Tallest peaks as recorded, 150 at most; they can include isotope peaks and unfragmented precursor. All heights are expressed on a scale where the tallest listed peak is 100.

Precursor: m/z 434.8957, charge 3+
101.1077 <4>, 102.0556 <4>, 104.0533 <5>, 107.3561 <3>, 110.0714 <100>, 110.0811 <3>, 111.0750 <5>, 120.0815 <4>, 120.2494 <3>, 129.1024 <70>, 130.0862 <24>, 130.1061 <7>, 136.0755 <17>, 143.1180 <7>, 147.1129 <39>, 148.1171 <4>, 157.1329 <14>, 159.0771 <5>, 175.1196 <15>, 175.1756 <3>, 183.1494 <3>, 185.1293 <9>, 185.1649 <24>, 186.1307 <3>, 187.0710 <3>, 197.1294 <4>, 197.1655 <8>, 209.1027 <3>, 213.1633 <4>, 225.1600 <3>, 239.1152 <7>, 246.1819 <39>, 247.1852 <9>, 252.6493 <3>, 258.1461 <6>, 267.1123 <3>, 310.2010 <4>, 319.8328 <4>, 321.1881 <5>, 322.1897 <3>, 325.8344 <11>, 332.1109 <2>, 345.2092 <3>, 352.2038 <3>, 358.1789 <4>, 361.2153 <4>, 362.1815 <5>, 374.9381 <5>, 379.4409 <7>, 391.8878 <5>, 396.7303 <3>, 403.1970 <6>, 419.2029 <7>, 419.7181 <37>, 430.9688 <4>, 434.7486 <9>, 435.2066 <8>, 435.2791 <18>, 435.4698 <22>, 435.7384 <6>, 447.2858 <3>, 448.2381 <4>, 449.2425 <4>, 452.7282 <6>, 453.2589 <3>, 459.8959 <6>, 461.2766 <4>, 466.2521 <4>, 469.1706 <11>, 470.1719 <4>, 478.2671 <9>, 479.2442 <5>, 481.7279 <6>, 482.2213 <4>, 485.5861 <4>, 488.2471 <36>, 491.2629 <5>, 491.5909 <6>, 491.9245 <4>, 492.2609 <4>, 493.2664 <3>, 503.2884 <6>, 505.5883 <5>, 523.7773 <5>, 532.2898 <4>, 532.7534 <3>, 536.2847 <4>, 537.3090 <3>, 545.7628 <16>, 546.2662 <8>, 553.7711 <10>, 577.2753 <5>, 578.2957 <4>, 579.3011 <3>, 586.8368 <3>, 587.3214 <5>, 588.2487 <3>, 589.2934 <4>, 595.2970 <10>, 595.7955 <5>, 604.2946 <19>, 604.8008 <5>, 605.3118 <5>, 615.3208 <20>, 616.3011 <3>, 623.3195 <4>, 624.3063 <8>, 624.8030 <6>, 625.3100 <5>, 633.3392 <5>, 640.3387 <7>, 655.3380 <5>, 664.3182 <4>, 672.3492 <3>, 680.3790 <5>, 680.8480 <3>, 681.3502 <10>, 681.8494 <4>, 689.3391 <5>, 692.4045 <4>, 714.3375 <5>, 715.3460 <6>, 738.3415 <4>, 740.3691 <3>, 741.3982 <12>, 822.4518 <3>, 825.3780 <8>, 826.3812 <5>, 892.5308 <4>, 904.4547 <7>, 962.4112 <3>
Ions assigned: y1 +K at 147.1129 | y4 +VQE at 503.2884 | y5 +H at 640.3387 | y6 +T at 741.3982 | y7 +Y at 904.4547 | y7(2+) at 452.7282 | y8(2+) +A at 488.2471 | y8(3+) at 325.8344 | y9(2+) +D at 545.7628 | y10(2+) +V at 595.2970 | b2 +LV at 213.1633 | y1-H2O at 129.1024 | y1-NH3 at 130.0862 | y2-H2O at 258.1461 | y5-NH3 at 623.3195 | y8-H2O(2+) at 479.2442 | a2 at 185.1649 | imm. K at 101.1077 | imm. E at 102.0556 | imm. H at 110.0714 | imm. Y at 136.0755 | imm. H+i at 111.0750 | y1-H2O+i at 130.1061 | y1+i at 148.1171 | y9(2+)+i at 546.2662 | y10(2+)+i at 595.7955
Peptide matches:
  LVDAYTHVQEK - 0.99
Mods: none | Formula: C58H91N15O19 | Precursor mass error: +2.8 ppm | Cleavages seen: 8 of 10 | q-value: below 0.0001 | Protein match: Thioredoxin peroxidase (Celly_3027, F0RCW2) | Residues: 173-183

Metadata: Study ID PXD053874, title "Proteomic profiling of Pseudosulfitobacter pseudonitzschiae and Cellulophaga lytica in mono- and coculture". Species listed for the study: Cellulophaga lytica and Pseudosulfitobacter pseudonitzschiae. Recorded for this sample: material: cells from agar colonies; medium: RMAR agar (1.2% agar). The peptides result from digestion with trypsin. Instrument used: Orbitrap Exploris 480. Fragmentation used: HCD.